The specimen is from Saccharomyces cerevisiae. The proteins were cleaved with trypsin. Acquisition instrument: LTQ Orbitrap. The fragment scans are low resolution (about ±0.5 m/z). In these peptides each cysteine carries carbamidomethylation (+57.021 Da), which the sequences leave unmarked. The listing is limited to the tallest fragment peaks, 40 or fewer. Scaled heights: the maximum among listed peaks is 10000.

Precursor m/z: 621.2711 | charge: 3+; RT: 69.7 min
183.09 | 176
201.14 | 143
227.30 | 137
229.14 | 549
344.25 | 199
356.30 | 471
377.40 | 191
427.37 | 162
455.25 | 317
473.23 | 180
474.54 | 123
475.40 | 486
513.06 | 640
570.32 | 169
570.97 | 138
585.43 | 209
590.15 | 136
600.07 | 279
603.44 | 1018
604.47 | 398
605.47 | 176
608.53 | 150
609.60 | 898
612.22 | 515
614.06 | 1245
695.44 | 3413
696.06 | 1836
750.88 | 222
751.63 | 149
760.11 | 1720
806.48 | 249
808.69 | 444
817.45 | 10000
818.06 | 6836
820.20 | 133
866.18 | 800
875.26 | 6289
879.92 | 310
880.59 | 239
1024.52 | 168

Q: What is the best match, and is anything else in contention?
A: LDDEYSDFASDAEKEK
Assignment confidence: firm

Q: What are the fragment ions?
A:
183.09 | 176 none
201.14 | 143 none
227.30 | 137 none
229.14 | 549 b2
344.25 | 199 none
356.30 | 471 none
377.40 | 191 none
427.37 | 162 none
455.25 | 317 b4-H2O
473.23 | 180 none
474.54 | 123 none
475.40 | 486 none
513.06 | 640 y9²⁺
570.32 | 169 none
570.97 | 138 none
585.43 | 209 none
590.15 | 136 none
600.07 | 279 none
603.44 | 1018 none
604.47 | 398 none
605.47 | 176 none
608.53 | 150 none
609.60 | 898 none
612.22 | 515 none
614.06 | 1245 y11²⁺
695.44 | 3413 y12²⁺
696.06 | 1836 none
750.88 | 222 y13-H2O²⁺
751.63 | 149 none
760.11 | 1720 y13²⁺
806.48 | 249 y7
808.69 | 444 none
817.45 | 10000 y14²⁺
818.06 | 6836 none
820.20 | 133 none
866.18 | 800 y15-H2O²⁺
875.26 | 6289 y15²⁺
879.92 | 310 none
880.59 | 239 none
1024.52 | 168 none

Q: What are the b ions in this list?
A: b2.

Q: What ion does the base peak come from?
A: The peak at m/z 817.45 is y14²⁺: the last 14 residues (DEYSDFASDAEKEK), charge 2+.